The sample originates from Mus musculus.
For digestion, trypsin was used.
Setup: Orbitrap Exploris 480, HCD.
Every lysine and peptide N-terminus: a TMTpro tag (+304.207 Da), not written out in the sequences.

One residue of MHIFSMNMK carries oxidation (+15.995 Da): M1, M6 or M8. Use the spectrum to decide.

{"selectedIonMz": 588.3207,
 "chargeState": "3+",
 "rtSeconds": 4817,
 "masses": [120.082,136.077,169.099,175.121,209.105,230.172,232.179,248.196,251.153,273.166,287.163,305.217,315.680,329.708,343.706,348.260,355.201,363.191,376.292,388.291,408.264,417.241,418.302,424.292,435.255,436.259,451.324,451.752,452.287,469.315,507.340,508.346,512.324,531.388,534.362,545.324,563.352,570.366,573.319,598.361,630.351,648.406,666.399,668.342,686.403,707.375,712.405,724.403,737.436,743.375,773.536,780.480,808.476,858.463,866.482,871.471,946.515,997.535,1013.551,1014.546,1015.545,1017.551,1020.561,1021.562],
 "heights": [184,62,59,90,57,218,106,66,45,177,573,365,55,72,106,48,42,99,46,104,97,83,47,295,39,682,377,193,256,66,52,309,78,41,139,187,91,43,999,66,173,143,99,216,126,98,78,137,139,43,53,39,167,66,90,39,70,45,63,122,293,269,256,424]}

MHIFSMNM(+15.99)K, modified at M8. M8 fits y2 at 598.361 and y3 at 712.405; the alternative, M6, fails to. b2(2+) at 287.163, b1 at 436.259 and b2 at 573.319: consistent with M8, not with M1.

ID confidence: 99%
Fragment ions: {"451.324": "y1", "598.361": "y2", "712.405": "y3", "436.259": "b1", "573.319": "b2", "287.163": "b2(2+)", "686.403": "b3", "343.706": "b3(2+)", "417.241": "b4(2+)", "534.362": "y2-CH4SO", "648.406": "y3-CH4SO", "866.482": "y5-CH4SO", "1013.551": "y6-CH4SO", "451.752": "b5-H2O(2+)", "408.264": "a1", "545.324": "a2", "120.082": "Imm-F", "305.217": "whole tag"}